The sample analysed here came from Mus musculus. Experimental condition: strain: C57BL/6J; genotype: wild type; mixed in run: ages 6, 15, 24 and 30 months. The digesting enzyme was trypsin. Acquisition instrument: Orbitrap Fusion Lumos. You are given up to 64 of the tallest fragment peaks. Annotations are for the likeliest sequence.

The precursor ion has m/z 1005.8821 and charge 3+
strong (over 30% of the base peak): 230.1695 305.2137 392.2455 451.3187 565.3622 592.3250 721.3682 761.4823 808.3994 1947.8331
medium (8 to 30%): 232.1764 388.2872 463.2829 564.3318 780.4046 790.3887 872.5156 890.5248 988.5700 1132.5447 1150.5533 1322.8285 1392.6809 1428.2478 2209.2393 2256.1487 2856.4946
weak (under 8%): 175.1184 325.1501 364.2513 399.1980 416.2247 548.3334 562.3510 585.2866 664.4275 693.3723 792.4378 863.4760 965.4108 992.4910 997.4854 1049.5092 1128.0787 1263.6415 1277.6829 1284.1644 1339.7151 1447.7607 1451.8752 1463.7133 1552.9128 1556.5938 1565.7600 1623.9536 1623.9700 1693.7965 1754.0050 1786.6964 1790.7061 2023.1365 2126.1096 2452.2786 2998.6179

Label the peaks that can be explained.
y1 +K[TMTpro] (451.3187), y2 +N (565.3622), y3 +V (664.4275), y4 +P (761.4823), y5 +E (890.5248), y6 +K[TMTpro] (1322.8285), y7 +E (1451.8752), y8 +T (1552.9128), y9 +A (1623.9536), b1 +[TMTpro]-S (392.2455), b2 +A (463.2829), b3 +E (592.3250), b4 +E (721.3682), b5 +S (808.3994), b7 +PS (992.4910), b8 +G (1049.5092), b9 +T (1150.5533), b10 +L (1263.6415), b11 +E (1392.6809), b12 +A (1463.7133), b14 +TE (1693.7965), b15 +K[TMTpro] (2126.1096), b16(2+) +E (1128.0787), y2-NH3 (548.3334), y5-H2O (872.5156), b5-H2O (790.3887), b9-H2O (1132.5447), a1 (364.2513), a3 (564.3318), a4 (693.3723), a5 (780.4046), internal EK[TMTpro] (562.3510), internal PSGTLE (585.2866), internal TEK[TMTpro]E (792.4378), intact tag (305.2137)

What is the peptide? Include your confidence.
[TMTpro]-SAEESPSGTLEATEK[TMTpro]EPVNK[TMTpro] 99%